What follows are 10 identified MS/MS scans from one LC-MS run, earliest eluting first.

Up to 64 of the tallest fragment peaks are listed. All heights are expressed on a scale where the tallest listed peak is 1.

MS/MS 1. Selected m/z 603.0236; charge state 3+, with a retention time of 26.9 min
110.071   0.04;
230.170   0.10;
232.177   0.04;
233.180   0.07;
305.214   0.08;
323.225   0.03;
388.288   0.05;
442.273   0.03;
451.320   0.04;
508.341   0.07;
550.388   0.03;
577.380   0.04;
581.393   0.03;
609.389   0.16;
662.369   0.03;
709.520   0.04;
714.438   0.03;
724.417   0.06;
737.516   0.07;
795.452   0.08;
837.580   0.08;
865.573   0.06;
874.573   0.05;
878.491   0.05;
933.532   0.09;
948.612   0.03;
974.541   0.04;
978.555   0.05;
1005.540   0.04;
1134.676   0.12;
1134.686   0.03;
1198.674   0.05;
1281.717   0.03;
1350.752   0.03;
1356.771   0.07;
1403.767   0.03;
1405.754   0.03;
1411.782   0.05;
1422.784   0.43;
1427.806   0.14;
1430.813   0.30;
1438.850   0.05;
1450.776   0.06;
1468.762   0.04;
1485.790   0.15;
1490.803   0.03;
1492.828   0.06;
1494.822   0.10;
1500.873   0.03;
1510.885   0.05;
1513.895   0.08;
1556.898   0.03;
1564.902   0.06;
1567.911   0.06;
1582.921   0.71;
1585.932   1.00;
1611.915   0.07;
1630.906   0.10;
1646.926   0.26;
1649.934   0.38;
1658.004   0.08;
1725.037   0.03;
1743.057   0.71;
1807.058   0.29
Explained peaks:
- 451.320: y1
- 508.341: y2
- 609.389: y3
- 724.417: y4
- 795.452: y5
- 737.516: b1
- 865.573: b2
- 1198.674: b5
- 878.491: y6-CH4SO
- 948.612: b3-CH4SO
- 1134.676: b5-CH4SO
- 1281.717: b6-H2O
- 709.520: a1
- 837.580: a2
- 1807.058: p
- 305.214: intact tag
Possible peptides:
- (+304.21)-K(+304.21)QM(+15.99)ADTGK(+304.21)	90%
Molecular formula: C59[13C]21H138N14[15N]6O23S; Neutral mass: 1806.049 Da

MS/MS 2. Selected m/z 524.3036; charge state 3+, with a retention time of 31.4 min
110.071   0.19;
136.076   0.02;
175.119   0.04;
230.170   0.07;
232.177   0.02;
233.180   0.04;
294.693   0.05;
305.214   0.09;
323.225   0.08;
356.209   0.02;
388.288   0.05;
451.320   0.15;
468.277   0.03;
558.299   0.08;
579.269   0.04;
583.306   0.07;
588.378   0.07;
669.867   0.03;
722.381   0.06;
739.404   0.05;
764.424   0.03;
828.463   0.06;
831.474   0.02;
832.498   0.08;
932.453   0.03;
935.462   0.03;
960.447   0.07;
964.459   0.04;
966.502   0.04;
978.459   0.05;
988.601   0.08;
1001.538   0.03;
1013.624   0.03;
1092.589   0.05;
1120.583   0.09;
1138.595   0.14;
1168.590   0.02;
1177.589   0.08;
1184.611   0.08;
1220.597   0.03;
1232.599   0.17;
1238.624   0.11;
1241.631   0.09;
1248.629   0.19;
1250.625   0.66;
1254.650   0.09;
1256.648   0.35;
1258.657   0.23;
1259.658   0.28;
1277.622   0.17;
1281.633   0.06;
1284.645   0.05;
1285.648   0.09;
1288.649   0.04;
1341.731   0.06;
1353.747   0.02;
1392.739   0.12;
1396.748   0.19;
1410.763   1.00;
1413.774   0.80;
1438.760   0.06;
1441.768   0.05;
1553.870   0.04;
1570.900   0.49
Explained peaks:
- 451.320: y1
- 588.378: y2
- 294.693: y2++
- 832.498: y4
- 988.601: y5
- 468.277: b1
- 583.306: b2
- 739.404: b3
- 1120.583: b6
- 722.381: b3-NH3
- 966.502: b5-NH3
- 1092.589: a6
- 1570.900: p
- 110.071: Imm-H
- 136.076: Imm-Y
- 305.214: intact tag
Possible peptides:
- (+304.21)-YDRPFHK(+304.21)	90%
Molecular formula: C61[13C]14H113N15[15N]4O17; Neutral mass: 1569.889 Da

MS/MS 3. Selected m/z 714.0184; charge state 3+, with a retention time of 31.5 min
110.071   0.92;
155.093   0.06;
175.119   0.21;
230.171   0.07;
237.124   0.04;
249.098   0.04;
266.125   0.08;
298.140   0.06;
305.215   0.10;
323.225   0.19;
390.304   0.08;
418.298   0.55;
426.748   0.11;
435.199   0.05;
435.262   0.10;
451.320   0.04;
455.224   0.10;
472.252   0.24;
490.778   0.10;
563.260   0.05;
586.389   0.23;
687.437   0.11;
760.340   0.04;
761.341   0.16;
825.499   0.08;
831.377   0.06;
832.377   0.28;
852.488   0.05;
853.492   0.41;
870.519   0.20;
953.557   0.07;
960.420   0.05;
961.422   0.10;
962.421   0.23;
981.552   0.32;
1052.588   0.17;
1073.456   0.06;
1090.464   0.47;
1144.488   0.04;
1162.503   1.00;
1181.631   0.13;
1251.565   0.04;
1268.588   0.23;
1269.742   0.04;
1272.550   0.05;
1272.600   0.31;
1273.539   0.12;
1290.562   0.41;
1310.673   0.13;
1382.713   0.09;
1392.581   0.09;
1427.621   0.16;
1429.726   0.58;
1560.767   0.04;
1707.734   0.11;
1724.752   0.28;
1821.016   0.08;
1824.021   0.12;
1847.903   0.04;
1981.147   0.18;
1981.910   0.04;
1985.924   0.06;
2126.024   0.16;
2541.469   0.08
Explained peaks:
- 175.119: y1
- 472.252: y4
- 760.340: y6
- 831.377: y7
- 960.420: y8
- 418.298: b1
- 586.389: b3
- 852.488: b5
- 426.748: b5++
- 490.778: b6++
- 455.224: y4-NH3
- 390.304: a1
- 298.140: internal PAE
- 435.199: internal PAEH
- 563.260: internal PAEHQ
- 110.071: Imm-H
- 305.215: intact tag
Possible peptides:
- (+304.21)-LPAEHQAEEAC(+57.02)QPAER	99%
Molecular formula: C83[13C]7H143N25[15N]2O31S; Neutral mass: 2139.033 Da

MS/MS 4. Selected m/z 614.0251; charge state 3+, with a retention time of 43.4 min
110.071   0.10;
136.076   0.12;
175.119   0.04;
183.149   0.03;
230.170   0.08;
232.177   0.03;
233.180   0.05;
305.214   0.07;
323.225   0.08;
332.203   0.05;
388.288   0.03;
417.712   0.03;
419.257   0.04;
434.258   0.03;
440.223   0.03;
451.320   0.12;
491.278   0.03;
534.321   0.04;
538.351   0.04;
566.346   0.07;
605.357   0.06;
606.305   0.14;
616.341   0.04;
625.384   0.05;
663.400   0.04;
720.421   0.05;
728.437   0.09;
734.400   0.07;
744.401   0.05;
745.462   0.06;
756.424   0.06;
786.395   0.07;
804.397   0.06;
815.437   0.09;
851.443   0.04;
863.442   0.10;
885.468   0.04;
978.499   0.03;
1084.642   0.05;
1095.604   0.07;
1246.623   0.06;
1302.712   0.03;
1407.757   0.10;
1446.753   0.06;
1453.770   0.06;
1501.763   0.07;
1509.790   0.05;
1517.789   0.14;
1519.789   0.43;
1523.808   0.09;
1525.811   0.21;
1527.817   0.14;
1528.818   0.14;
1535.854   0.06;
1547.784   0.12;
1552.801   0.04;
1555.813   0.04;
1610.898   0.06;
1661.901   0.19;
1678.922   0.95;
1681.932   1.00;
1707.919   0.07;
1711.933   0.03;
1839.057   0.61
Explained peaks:
- 451.320: y1
- 538.351: y2
- 625.384: y3
- 756.424: y4
- 885.468: y5
- 1095.604: y7
- 419.257: b1
- 745.462: b4
- 1084.642: b7
- 1302.712: b9
- 728.437: b4-NH3
- 305.214: intact tag
Possible peptides:
- (+304.21)-NIGRPIEMSSK(+304.21)	90%
Molecular formula: C67[13C]14H140N18[15N]4O23S; Neutral mass: 1839.053 Da

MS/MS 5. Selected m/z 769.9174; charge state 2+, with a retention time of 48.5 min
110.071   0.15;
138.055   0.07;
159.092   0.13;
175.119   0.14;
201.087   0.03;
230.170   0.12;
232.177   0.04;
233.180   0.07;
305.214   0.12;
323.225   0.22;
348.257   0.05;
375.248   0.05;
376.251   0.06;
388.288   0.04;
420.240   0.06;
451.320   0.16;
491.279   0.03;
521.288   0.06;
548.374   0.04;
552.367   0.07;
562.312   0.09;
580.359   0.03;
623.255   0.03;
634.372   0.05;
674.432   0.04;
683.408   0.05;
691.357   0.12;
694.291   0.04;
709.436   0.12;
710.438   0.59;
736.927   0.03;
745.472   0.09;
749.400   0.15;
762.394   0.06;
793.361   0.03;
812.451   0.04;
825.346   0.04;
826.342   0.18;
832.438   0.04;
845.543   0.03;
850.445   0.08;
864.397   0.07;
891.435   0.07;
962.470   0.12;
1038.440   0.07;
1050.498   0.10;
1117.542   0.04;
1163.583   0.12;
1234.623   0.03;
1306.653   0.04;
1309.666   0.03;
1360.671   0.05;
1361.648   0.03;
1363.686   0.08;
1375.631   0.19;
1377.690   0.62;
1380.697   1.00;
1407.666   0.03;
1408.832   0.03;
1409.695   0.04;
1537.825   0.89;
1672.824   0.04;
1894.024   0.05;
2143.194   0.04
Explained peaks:
- 175.119: y1
- 623.255: y6
- 694.291: y7
- 793.361: y8
- 864.397: y9
- 1050.498: y11
- 1163.583: y12
- 376.251: b1
- 845.543: b6
- 348.257: a1
- 548.374: a3
- 305.214: intact tag
Possible peptides:
- (+304.21)-ALSVAVAGSGSC(+57.02)R	90%
Molecular formula: C57[13C]7H112N18[15N]2O21S; Neutral mass: 1537.820 Da

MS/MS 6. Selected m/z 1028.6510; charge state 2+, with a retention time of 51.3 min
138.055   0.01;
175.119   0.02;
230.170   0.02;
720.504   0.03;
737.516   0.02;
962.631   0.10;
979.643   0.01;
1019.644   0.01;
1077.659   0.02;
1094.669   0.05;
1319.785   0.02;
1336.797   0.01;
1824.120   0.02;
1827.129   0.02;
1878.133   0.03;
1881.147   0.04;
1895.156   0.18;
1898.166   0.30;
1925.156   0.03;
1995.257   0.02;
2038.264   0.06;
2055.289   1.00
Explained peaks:
- 175.119: y1
- 720.504: y3
- 962.631: y5
- 1077.659: y6
- 1319.785: y8
- 737.516: b1
- 979.643: b3
- 1094.669: b4
- 1336.797: b6
- 1019.644: p-H2O++
Possible peptides:
- (+304.21)-K(+304.21)LEDLELK(+304.21)R	90%
Molecular formula: C74[13C]21H165N17[15N]6O25; Neutral mass: 2055.287 Da

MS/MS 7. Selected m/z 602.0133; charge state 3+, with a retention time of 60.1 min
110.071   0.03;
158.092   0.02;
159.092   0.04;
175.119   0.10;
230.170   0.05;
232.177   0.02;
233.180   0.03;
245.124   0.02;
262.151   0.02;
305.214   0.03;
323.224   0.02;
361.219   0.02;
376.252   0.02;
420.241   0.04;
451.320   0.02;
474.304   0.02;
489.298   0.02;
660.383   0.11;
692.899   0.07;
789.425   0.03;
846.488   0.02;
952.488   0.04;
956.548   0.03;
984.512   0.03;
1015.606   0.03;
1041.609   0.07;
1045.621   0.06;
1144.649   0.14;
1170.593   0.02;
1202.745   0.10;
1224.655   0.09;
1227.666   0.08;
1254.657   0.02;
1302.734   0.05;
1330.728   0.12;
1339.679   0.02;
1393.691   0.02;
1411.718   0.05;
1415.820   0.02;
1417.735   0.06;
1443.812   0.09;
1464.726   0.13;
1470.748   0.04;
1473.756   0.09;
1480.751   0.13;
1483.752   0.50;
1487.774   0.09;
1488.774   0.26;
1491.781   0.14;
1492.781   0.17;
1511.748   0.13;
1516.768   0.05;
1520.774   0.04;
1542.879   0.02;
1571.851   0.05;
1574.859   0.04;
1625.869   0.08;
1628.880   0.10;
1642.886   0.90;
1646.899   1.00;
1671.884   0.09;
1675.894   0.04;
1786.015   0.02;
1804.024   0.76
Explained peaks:
- 175.119: y1
- 262.151: y2
- 361.219: y3
- 474.304: y4
- 660.383: y5
- 789.425: y6
- 952.488: y7
- 692.899: y8++
- 420.241: b1
- 1015.606: b3
- 1144.649: b4
- 1330.728: b5
- 1443.812: b6
- 1542.879: b7
- 158.092: y1-NH3
- 245.124: y2-NH3
- 1302.734: a5
- 1415.820: a6
- 1804.024: p
- 159.092: Imm-W
- 305.214: intact tag
Possible peptides:
- (+304.21)-DK(+304.21)YEWLVSR	90%
Molecular formula: C71[13C]14H132N16[15N]4O22; Neutral mass: 1803.018 Da

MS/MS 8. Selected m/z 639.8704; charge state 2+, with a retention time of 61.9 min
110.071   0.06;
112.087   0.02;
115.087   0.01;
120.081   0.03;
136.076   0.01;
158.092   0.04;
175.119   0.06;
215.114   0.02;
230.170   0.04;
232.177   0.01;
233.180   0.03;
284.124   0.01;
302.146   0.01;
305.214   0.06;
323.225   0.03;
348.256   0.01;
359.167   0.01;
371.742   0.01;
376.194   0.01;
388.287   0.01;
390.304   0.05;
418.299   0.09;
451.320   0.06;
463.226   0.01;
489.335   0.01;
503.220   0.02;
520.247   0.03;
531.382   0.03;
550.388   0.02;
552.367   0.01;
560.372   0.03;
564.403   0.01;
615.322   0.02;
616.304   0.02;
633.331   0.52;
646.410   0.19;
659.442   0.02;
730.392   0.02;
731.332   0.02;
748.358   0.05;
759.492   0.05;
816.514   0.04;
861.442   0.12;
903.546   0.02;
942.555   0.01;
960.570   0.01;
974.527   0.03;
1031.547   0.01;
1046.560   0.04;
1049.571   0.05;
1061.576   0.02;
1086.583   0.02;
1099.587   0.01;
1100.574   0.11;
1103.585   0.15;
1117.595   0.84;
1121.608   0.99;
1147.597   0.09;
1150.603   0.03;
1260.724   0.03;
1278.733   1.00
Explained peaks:
- 175.119: y1
- 376.194: y4
- 463.226: y5
- 520.247: y6
- 633.331: y7
- 748.358: y8
- 861.442: y9
- 418.299: b1
- 531.382: b2
- 646.410: b3
- 759.492: b4
- 816.514: b5
- 903.546: b6
- 960.570: b7
- 158.092: y1-NH3
- 215.114: y2-NH3
- 302.146: y3-NH3
- 359.167: y4-NH3
- 503.220: y6-NH3
- 615.322: y7-H2O
- 616.304: y7-NH3
- 731.332: y8-NH3
- 942.555: b7-H2O
- 390.304: a1
- 1278.733: p
- 112.087: Imm-R-NH3
- 305.214: intact tag
Possible peptides:
- (+304.21)-ILDLGSGSGR	99%
Molecular formula: C48[13C]7H96N14[15N]2O18; Neutral mass: 1277.726 Da

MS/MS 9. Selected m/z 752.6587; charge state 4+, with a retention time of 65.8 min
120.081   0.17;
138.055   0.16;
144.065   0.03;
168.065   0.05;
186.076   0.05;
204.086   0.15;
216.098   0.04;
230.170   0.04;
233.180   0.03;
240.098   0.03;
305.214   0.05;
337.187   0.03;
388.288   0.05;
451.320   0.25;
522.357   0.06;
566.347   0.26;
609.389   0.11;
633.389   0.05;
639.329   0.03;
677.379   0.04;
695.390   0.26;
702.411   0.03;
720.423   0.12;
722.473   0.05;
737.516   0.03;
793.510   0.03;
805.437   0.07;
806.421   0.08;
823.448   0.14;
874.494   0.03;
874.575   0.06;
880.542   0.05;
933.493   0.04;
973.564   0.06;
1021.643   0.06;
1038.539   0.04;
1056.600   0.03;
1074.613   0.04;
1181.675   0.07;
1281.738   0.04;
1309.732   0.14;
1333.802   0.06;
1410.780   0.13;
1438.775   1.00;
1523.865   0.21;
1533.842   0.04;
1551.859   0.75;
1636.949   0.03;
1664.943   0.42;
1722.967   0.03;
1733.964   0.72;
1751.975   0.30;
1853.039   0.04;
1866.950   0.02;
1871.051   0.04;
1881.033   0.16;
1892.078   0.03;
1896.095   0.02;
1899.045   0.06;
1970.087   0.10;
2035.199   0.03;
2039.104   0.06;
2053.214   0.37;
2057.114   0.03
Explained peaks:
- 451.320: y1
- 566.347: y2
- 695.390: y3
- 823.448: y4
- 1038.539: y6
- 737.516: b1
- 874.575: b2
- 1021.643: b3
- 1181.675: b4
- 1309.732: b5
- 1438.775: b6
- 1551.859: b7
- 1664.943: b8
- 1751.975: b9
- 1899.045: b10
- 1970.087: b11
- 2057.114: b12
- 677.379: y3-H2O
- 805.437: y4-H2O
- 806.421: y4-NH3
- 933.493: y5-H2O
- 1533.842: b7-H2O
- 1733.964: b9-H2O
- 1881.033: b10-H2O
- 2039.104: b12-H2O
- 1281.738: a5
- 1410.780: a6
- 1523.865: a7
- 1636.949: a8
- 1871.051: a10
- 216.098: internal SQ
- 120.081: Imm-F
- 305.214: intact tag
Possible peptides:
- (+304.21)-K(+304.21)HFC(+57.02)QEILSFASQQEDK(+304.21)	99%
Molecular formula: C115[13C]21H214N28[15N]6O39S; Neutral mass: 3006.606 Da

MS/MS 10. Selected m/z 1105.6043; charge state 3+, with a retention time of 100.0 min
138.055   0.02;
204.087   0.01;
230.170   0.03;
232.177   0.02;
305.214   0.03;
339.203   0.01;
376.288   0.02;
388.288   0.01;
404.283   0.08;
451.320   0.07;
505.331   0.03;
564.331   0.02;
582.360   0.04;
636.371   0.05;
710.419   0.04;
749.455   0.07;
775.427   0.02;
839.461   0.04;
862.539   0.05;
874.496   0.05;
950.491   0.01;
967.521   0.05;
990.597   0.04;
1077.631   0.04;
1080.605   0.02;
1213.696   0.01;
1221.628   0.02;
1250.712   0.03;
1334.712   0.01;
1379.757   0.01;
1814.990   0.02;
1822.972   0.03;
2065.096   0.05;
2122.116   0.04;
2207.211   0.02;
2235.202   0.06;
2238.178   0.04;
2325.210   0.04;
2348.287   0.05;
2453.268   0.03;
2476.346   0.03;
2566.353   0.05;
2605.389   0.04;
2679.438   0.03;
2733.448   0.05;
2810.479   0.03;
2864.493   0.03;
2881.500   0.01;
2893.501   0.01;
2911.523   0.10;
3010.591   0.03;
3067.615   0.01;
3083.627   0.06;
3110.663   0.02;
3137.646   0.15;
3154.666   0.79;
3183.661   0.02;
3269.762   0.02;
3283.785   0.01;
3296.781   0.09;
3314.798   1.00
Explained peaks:
- 451.320: y1
- 582.360: y2
- 710.419: y3
- 839.461: y4
- 967.521: y5
- 1080.605: y6
- 1250.712: y8
- 1379.757: y9
- 2238.178: y16
- 2325.210: y17
- 2453.268: y18
- 2566.353: y19
- 2679.438: y20
- 2810.479: y21
- 2911.523: y22
- 404.283: b1
- 505.331: b2
- 636.371: b3
- 749.455: b4
- 862.539: b5
- 990.597: b6
- 1077.631: b7
- 1822.972: b13
- 2065.096: b15
- 2122.116: b16
- 2235.202: b17
- 2348.287: b18
- 2476.346: b19
- 2605.389: b20
- 2733.448: b21
- 2864.493: b22
- 950.491: y5-NH3
- 2893.501: y22-H2O
- 376.288: a1
- 2207.211: a17
- 3314.798: p
- 305.214: intact tag
Possible peptides:
- (+304.21)-VTMILQSPSFREELEGLIQEQMK(+304.21)	99%
Molecular formula: C134[13C]14H246N32[15N]4O44S2; Neutral mass: 3313.791 Da

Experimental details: Species: Rattus norvegicus. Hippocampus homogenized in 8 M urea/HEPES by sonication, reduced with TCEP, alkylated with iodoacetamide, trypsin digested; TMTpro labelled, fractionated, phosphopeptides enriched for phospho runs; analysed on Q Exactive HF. The sample: material: hippocampus; time: aged (70 weeks old at start); tmt mix: ethanol gavage and water gavage rats; fraction: 10. Protease: trypsin. The peptides were measured on Q Exactive HF.